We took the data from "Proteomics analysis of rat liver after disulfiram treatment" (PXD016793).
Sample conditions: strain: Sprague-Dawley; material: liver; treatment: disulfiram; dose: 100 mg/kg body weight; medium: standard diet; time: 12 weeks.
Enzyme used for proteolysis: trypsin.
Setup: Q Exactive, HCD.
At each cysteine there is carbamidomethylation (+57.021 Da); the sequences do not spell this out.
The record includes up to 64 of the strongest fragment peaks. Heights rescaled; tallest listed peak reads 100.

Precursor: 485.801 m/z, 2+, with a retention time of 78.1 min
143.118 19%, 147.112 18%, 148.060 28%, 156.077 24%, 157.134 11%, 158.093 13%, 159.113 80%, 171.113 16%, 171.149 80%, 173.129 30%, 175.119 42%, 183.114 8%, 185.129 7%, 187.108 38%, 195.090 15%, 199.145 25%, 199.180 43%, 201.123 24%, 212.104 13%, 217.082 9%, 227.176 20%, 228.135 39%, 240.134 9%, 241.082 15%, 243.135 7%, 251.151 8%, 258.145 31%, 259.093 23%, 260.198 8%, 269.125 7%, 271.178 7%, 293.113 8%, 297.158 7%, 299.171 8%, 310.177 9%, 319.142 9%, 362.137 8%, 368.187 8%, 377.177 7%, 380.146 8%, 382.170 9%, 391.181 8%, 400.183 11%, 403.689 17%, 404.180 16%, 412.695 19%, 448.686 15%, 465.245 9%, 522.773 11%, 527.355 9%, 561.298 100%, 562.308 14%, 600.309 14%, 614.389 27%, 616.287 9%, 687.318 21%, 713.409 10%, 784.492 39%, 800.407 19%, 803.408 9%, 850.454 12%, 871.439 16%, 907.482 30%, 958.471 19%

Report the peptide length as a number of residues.
10 residues.

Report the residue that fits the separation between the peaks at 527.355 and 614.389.
It works out to 87.034, which fits serine (S) (residue mass 87.032).

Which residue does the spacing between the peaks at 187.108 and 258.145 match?
Peak-to-peak difference 71.037; matches alanine (A), residue mass 71.037.

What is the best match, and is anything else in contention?
SVAVSGPLLK (confidence 99%)

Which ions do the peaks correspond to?
147.112 (y1); 260.198 (y2); 527.355 (y5); 614.389 (y6); 784.492 (y8); 187.108 (b2); 258.145 (b3); 240.134 (b3-H2O); 159.113 (a2)

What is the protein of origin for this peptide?
Patatin-like phospholipase domain-containing protein 7 (Pnpla7, Q5BK26), residues 364 to 373.

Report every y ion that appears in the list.
y1, y2, y5, y6 and y8.